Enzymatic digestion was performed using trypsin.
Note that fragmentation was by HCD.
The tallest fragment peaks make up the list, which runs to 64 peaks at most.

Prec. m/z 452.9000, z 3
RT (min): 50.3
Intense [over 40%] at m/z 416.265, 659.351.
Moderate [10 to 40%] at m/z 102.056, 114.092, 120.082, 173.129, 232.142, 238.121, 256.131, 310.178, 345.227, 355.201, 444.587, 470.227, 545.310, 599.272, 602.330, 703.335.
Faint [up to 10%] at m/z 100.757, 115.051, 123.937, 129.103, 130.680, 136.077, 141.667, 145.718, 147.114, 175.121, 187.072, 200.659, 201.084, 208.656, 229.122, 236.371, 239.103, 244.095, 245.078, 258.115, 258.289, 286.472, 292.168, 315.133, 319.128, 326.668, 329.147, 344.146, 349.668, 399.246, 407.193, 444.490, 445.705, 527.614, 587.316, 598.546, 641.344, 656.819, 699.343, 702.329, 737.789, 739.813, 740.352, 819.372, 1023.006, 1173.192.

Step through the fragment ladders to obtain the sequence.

Precursor m/z = 452.9000, charge = 3+, neutral mass = 1355.678 Da.

Start at 19.018 (water plus a proton) and follow the y series from the C-terminus:
y1 175.121: +156.103 = R
y2 232.142: +57.021 = G
y3 345.227: +113.085 = L/I
y4 416.265: +71.038 = A
y5 545.310: +129.045 = E
y6 602.330: +57.020 = G
y7 659.351: +57.021 = G
From the last y ion to the intact peptide (MH+): 697.33 = a stretch of undetermined residues

The b ladder begins at 1.007 (a proton) and is read from the N-terminus:
b? 256.131: +255.124 = a stretch of undetermined residues
b? 355.201: +99.070 = V
b? 470.227: +115.026 = D
b? 599.272: +129.045 = E

Between the cleavages of b 599.272 and y 659.351, by the precursor mass: 99.07 = V

Sequence with mass gaps: [255.124]VDEVGGEALGR. Leu and Ile weigh the same, so both are written L.

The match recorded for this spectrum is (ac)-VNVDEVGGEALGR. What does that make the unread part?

Gap 255.124 -> (ac)-VN (255.122)
Calculated mass 1355.668 Da; observed 1355.678 Da.

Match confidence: 0.99
Marked peaks:
175.121: y(1)
232.142: y(2)
345.227: y(3)
416.265: y(4)
545.310: y(5)
602.330: y(6)
659.351: y(7)
256.131: b(2)
355.201: b(3)
470.227: b(4)
599.272: b(5)
641.344: y(7)-H2O
238.121: b(2)-H2O
239.103: b(2)-NH3
114.092: a(1)
115.051: int GG
187.072: int GE
229.122: int EV
244.095: int GGE
245.078: int DE
315.133: int GGEA
329.147: int NVD
344.146: int VDE
102.056: imm. E